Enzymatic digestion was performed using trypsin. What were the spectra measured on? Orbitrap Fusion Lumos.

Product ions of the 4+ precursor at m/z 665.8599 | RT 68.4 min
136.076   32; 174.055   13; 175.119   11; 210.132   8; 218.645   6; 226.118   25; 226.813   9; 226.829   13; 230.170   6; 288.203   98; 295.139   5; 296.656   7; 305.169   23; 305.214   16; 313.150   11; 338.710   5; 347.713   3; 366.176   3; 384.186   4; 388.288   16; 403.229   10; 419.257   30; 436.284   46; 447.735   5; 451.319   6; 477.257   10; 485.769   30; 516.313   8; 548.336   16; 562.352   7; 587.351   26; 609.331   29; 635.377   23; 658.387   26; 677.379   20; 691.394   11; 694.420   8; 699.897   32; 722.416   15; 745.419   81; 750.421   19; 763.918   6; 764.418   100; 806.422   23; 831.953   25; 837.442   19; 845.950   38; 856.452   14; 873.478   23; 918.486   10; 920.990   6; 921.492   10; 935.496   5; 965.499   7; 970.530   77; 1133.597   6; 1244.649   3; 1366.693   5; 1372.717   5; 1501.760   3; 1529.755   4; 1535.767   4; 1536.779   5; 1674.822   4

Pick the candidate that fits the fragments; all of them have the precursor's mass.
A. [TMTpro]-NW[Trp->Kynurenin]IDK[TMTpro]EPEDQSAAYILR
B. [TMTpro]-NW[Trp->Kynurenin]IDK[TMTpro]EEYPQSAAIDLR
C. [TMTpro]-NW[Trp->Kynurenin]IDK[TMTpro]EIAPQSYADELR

Option B, [TMTpro]-NW[Trp->Kynurenin]IDK[TMTpro]EEYPQSAAIDLR.

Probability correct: 90%
Interpreted peaks:
136.076  Y immonium
175.119  y1
226.118  PQ internal
288.203  y2
295.139  PQS-H2O internal
305.214  whole tag
313.150  PQS internal
384.186  PQSA internal
403.229  y3
419.257  b1
477.257  y9-NH3++
485.769  y9++
516.313  y4
548.336  DK[TMTpro] internal
562.352  K[TMTpro]E internal
587.351  y5
609.331  b2
635.377  b5++
658.387  y6
677.379  DK[TMTpro]E internal
691.394  K[TMTpro]EE internal
694.420  a3
699.897  b6++
722.416  b3
745.419  y7
764.418  b7++
806.422  DK[TMTpro]EE internal
837.442  b4
845.950  b8++
856.452  y8-NH3
873.478  y8
970.530  y9
1133.597  y10